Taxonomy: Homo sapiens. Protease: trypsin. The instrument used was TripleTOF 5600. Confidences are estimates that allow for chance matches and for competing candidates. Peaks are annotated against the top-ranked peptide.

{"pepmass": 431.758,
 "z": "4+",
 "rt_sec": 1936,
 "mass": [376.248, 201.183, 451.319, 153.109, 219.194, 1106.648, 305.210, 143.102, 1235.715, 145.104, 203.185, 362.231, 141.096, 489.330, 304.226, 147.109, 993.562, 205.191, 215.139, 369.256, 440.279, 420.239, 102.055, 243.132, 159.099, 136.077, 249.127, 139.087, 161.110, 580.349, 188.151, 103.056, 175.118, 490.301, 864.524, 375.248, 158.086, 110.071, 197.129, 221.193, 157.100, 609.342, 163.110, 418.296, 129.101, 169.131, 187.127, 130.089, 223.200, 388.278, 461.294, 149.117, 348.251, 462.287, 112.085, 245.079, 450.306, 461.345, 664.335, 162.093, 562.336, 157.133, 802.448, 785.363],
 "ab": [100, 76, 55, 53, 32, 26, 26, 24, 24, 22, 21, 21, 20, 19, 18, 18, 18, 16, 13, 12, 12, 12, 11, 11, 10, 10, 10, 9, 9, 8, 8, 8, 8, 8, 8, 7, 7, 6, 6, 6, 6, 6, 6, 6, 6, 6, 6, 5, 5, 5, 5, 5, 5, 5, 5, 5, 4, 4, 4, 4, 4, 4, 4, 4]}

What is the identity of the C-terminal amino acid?
K, lysine.

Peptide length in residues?
9 residues long.

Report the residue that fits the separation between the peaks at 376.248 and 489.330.
Observed difference: 113.082. Matching residue: leucine or isoleucine (L/I). Residue mass: 113.084.

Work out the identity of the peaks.
imm(E) 102.055; intact tag 305.210; a1 348.251; b1 376.248; y1 451.319; a2 461.345; b2 489.330; y7-18^2 609.342; y4 864.524; y5 993.562; y6 1106.648

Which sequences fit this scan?
[iTRAQ8plex]-ALELEQERK[iTRAQ8plex]
Chance of being right: 0.99

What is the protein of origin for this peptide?
Moesin (MSN, P26038), residues 372 to 380.

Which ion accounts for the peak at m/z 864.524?
The ion y4 accounts for m/z 864.524: the last 4 residues (QERK), charge 1+.